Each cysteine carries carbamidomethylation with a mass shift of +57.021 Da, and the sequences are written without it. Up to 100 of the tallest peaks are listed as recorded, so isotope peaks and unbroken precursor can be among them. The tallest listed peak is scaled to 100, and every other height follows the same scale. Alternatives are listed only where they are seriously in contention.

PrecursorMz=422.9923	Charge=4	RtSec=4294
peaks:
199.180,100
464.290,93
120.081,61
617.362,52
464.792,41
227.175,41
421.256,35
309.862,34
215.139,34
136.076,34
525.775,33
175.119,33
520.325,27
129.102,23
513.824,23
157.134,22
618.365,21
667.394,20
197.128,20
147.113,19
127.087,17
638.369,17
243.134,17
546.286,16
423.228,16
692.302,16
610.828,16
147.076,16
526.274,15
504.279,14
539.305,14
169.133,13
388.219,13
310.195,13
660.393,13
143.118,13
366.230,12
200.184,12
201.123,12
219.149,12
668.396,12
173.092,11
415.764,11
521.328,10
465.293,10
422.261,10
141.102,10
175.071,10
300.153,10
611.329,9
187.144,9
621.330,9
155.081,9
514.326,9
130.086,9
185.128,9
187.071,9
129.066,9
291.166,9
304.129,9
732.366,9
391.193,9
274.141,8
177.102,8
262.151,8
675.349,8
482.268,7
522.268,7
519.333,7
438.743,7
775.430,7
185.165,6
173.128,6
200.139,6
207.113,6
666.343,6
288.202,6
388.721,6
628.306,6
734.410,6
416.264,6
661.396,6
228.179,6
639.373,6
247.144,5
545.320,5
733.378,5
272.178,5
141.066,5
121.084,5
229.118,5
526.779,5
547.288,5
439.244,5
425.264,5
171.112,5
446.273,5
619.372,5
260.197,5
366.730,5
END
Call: LLLEGISSTHVNHLR - confident
Modifications: none | Elemental formula: C74H125N23O22 | Calculated mass: 1687.9370 Da | Mass error: +1.9 ppm | Intensity explained: 25% | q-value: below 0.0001 | Measured neutral mass: 1687.940 Da | Residues whose order the peaks leave open: G5-I6
Peaks accounted for:
* 175.119 = y(1)
* 288.202 = y(2)
* 425.264 = y(3)
* 539.305 = y(4)
* 638.369 = y(5)
* 775.430 = y(6)
* 388.219 = y(6)^2+
* 438.743 = y(7)^2+
* 525.775 = y(9)^2+
* 610.828 = y(11)^2+
* 675.349 = y(12)^2+
* 227.175 = b(2)
* 666.343 = y(12)-H2O^2+
* 199.180 = a(2)
* 300.153 = LEG internal
* 200.184 = a(2) isotope
* 228.179 = b(2) isotope
* 388.721 = y(6)^2+ isotope
* 439.244 = y(7)^2+ isotope
* 526.274 = y(9)^2+ isotope
* 526.779 = y(9)^2+ 2nd isotope
* 611.329 = y(11)^2+ isotope
* 639.373 = y(5) isotope

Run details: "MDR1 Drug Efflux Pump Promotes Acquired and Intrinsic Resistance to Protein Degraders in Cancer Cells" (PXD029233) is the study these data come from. Taxonomy: Homo sapiens. Recorded for this sample: strain: SUM159; material: cancer cells; resistance: MZ1-resistant; extract: total proteome. Protease used: trypsin. Frag. method: HCD.